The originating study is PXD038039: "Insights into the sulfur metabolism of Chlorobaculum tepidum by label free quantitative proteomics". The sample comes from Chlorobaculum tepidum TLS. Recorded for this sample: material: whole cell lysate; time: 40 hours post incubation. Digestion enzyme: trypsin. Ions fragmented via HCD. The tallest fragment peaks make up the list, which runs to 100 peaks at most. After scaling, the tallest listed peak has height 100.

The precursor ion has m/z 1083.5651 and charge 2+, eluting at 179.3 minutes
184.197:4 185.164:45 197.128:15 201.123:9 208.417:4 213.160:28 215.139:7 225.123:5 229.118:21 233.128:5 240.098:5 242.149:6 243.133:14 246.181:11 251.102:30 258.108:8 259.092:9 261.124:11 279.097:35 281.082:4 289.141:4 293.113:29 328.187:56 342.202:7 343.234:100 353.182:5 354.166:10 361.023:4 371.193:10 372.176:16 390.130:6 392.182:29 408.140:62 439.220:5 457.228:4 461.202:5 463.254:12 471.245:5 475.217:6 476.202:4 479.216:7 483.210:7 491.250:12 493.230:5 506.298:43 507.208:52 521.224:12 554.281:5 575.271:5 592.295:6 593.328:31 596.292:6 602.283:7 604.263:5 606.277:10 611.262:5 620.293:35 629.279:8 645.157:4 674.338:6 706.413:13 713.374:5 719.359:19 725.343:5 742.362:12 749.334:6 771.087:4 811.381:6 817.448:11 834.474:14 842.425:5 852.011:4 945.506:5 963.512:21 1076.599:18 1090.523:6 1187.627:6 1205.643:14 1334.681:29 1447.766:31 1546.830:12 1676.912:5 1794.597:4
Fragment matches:
246.181 → y2
343.234 → y3
506.298 → y4
593.328 → y5
706.413 → y6
834.474 → y7
963.512 → y8
1076.599 → y9
1205.643 → y10
1334.681 → y11
1447.766 → y12
1546.830 → y13
213.160 → b2
328.187 → b3
491.250 → b4
620.293 → b5
719.359 → b6
1090.523 → b9
817.448 → y7-NH3
945.506 → y8-H2O
1187.627 → y10-H2O
602.283 → b5-H2O
185.164 → a2
463.254 → a4
592.295 → a5
197.128 → internal PV
201.123 → internal LS
215.139 → internal IE-CO
225.123 → internal IE-H2O
229.118 → internal ID
233.128 → internal YP-CO
240.098 → internal EQ-H2O
242.149 → internal QL
243.133 → internal IE
251.102 → internal SY
258.108 → internal EQ
259.092 → internal EE
261.124 → internal YP
279.097 → internal DY
293.113 → internal YE
342.202 → internal EVI
353.182 → internal LEQ-H2O
354.166 → internal IEE-H2O
371.193 → internal LEQ
372.176 → internal IEE
390.130 → internal DYE-H2O
392.182 → internal IDY
408.140 → internal DYE
471.245 → internal EVIE
507.208 → internal DYEV
521.224 → internal IDYE
Plausible peptides:
1) VIDYEVIEELEQLSYPVK - secure
PTMs: none; Elemental formula: C100H156N20O33; Calculated monoisotopic mass: 2165.1144 Da; Cleavages seen: 15 of 17; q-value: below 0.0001; Protein's organism: Chlorobaculum tepidum; Precursor neutral mass: 2165.116 Da